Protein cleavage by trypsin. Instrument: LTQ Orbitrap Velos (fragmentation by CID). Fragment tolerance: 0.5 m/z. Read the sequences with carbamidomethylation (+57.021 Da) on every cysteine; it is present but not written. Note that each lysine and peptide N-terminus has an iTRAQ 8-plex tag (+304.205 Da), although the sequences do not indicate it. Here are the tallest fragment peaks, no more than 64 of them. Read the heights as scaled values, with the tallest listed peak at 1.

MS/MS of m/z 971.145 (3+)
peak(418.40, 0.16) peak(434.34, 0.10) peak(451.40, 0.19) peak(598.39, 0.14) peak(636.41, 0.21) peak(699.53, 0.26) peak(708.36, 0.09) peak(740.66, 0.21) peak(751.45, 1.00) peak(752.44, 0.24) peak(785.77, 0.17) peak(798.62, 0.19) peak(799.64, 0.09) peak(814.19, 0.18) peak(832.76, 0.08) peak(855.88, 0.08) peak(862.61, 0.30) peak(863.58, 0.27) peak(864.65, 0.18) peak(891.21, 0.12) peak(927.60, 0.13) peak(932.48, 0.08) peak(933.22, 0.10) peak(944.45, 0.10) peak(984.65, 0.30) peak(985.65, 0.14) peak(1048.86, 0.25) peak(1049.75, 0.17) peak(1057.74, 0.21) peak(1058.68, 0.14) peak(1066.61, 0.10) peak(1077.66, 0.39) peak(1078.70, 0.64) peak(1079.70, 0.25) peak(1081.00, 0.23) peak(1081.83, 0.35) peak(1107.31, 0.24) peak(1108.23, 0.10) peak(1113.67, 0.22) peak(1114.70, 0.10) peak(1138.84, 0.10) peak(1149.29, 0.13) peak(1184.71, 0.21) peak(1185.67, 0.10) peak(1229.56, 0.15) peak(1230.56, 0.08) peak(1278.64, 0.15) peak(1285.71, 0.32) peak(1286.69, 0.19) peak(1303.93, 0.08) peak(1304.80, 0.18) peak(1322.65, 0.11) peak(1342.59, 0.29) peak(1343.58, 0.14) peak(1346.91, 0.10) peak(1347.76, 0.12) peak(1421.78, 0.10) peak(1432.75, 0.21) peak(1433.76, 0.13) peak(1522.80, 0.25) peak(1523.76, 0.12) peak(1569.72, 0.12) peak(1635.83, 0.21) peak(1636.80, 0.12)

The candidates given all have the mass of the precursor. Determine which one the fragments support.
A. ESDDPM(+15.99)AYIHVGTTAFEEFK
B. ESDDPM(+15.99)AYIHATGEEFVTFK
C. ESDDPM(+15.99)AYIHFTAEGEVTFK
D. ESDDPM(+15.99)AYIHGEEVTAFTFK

Answer C: ESDDPM(+15.99)AYIHFTAEGEVTFK.

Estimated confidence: 99%
Fragment ions:
751.45 → b4
1285.71 → y9
984.65 → y6
1342.59 → b9
699.53 → y3
1107.31 → b17^2
752.44 → b4 isotope
1081.00 → y16^2
1113.67 → y7
1432.75 → y10
740.66 → b10^2
636.41 → b3
1057.74 → b16^2
1184.71 → y8
798.62 → y4
451.40 → y1
1286.69 → y9 isotope
814.19 → b11^2
785.77 → y11^2
1229.56 → b8
985.65 → y6 isotope
1343.58 → b9 isotope
598.39 → y2
927.60 → y5
1433.76 → y10 isotope
891.21 → b13-H2O^2
1066.61 → b7
1185.67 → y8 isotope
434.34 → b1
1114.70 → y7 isotope
1138.84 → y17^2
799.64 → y4 isotope
1230.56 → b8 isotope